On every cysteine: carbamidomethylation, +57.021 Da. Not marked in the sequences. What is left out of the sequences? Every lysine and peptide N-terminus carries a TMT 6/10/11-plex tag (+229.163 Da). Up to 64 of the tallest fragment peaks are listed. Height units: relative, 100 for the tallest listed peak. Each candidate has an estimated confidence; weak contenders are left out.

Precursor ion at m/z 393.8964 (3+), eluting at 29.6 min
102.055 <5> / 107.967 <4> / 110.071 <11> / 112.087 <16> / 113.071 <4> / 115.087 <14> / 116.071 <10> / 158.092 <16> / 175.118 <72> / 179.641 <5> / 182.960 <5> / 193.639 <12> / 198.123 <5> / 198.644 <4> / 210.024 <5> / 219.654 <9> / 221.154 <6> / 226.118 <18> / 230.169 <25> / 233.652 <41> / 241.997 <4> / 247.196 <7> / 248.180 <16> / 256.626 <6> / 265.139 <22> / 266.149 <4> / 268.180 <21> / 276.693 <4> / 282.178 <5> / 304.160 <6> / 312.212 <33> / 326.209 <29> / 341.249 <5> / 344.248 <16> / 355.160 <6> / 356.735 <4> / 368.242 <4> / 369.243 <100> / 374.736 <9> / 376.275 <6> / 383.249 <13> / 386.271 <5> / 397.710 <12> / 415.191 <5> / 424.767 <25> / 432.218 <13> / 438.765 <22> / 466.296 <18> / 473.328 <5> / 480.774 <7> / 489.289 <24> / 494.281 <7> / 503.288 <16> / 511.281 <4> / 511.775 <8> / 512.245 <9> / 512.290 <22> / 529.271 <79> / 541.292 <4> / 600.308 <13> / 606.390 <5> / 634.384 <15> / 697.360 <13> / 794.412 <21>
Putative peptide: RPPAPQER, very strong, 99%
Modified residues: only the fixed ones; Molecular formula: C48[13C]4H87N16[15N]O14; Mass error: -4.2 ppm; Share of listed intensity explained: 57%; Bonds covered: 7 of 7; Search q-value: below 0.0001; From protein: Coiled-coil and C2 domain-containing protein 1B (Cc2d1b, Q8BRN9); Residues: 229-236; Precursor neutral mass: 1178.667 Da
Marked peaks: Imm-E (102.06) | Imm-R-NH3 (112.09) | y1-NH3 (158.09) | y1 (175.12) | b1++ (193.64) | internal PQ-CO (198.12) | internal PQ (226.12) | tag ion (230.17) | b2-NH3++ (233.65) | y4-NH3++ (256.63) | y4++ (265.14) | internal PPA (266.15) | b3-NH3++ (282.18) | y2 (304.16) | b4++ (326.21) | internal PQE (355.16) | b5++ (374.74) | b1 (386.27) | y7++ (397.71) | y3-NH3 (415.19) | y3 (432.22) | b6++ (438.77) | b2-NH3 (466.30) | b7-H2O++ (494.28) | b7++ (503.29) | y4-NH3 (512.25) | y4 (529.27) | y5 (600.31) | b4-NH3 (634.38) | y6 (697.36) | y7 (794.41)

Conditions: The analysed material came from Mus musculus. Sample conditions: material: CD4+ T cell blasts; extract: streptavidin affinity purification; mixed: p110δ-AviTag vs control pull-down, unstimulated vs TCR-stimulated. The digestion used trypsin. MS instrument: Q Exactive Plus | fragmentation: HCD.